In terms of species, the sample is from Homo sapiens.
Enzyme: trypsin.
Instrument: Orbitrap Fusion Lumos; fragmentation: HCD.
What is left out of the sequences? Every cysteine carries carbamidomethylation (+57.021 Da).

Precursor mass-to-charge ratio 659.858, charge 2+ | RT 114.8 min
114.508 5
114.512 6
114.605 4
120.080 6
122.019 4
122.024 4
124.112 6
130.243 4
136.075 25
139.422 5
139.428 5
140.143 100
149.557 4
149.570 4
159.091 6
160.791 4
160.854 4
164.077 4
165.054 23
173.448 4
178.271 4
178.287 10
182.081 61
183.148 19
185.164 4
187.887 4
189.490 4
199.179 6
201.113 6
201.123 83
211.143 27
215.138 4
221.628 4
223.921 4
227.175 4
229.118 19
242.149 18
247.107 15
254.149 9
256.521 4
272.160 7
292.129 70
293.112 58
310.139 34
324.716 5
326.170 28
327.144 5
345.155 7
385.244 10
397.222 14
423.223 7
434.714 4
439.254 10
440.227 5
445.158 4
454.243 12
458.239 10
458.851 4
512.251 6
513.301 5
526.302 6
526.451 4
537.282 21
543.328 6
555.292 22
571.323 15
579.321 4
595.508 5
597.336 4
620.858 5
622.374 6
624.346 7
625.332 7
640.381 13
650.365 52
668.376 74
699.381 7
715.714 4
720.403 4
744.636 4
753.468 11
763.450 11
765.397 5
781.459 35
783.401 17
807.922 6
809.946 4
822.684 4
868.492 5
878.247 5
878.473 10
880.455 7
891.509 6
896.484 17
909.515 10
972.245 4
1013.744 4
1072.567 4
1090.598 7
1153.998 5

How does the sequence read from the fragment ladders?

Since the precursor at m/z 659.858 has charge 2+, its neutral mass is 1317.701 Da.

Reading from the C-terminal end, the y series starts at water plus a proton (19.018):
y1 182.081: +163.063 = Y
y2 310.139: +128.058 = Q
y3 423.223: +113.084 = L/I
y? 880.455: +457.232 = a stretch that the mass alone does not identify
y? 1090.598: +210.143 = a gap (could be L/I + P, in either order)
From the last y ion to the whole peptide (MH+): 228.11 = a gap (could be D + L/I, or E + V, or M + P, in either order)

The b ions, taken from the N-terminus, build up from a proton (1.007):
b2 229.118: +228.111 = a gap (could be D + L/I, or E + V, or M + P, in either order)
b3 326.170: +97.052 = P
b4 439.254: +113.084 = L/I
b5 625.332: +186.078 = W
b7 783.401: +158.069 = a gap (could be A + S, or G + T, in either order)
b8 896.484: +113.083 = L/I
Mass difference, last b ion to MH+ minus H2O: 404.21 = a stretch that the mass alone does not identify

Result: (228.111 Da)PLW(158.069 Da)LLQY, incomplete where a mass is shown. Mass does not tell L from I, so L stands for either.

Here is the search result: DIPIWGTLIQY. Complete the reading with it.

DI weighs 228.111, for the gap of 228.111.
GT weighs 158.069, for the gap of 158.069.
The whole peptide comes to 1317.697 Da, against 1317.701 measured.

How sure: 99%
Assignments: {"y1": 182.08, "y2": 310.14, "y3": 423.22, "y7": 880.46, "y9": 1090.60, "b2": 229.12, "b3": 326.17, "b4": 439.25, "b5": 625.33, "b7": 783.40, "b8": 896.48, "y2-H2O": 292.13, "y2-NH3": 293.11, "b7-H2O": 765.40, "b8-H2O": 878.47, "a2": 201.12, "a5": 597.34, "a8": 868.49, "internal-GTL-H2O": 254.15, "internal-GTL": 272.16, "internal-WGT-H2O": 327.14, "internal-WGT": 345.16, "internal-GTLI": 385.24, "internal-PIW": 397.22, "internal-PIWG": 454.24, "internal-IWGT": 458.24, "internal-PIWGT": 555.29, "internal-PIWGTL": 668.38, "immonium Y": 136.08, "immonium W": 159.09}